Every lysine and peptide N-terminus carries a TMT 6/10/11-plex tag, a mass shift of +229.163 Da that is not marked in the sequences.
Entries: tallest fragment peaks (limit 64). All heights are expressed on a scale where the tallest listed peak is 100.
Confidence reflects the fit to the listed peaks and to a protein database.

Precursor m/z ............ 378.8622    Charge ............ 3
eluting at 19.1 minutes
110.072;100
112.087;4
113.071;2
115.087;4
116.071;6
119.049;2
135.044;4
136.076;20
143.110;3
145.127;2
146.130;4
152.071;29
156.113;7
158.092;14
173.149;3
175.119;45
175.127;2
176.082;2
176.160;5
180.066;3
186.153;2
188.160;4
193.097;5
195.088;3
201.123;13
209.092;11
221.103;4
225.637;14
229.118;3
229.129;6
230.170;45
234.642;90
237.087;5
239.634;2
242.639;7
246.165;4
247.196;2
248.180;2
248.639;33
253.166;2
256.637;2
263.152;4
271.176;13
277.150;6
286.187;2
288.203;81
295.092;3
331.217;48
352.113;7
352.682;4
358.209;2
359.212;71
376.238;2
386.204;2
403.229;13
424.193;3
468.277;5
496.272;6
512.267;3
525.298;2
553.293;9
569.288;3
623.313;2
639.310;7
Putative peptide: no confident match

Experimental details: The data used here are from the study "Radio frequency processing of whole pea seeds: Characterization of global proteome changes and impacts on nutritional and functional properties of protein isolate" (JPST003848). The sample derives from Lathyrus oleraceus subsp. oleraceus. Experimental condition: material: seed protein isolate. The protease used was trypsin. MS instrument: Q Exactive | fragmentation: HCD.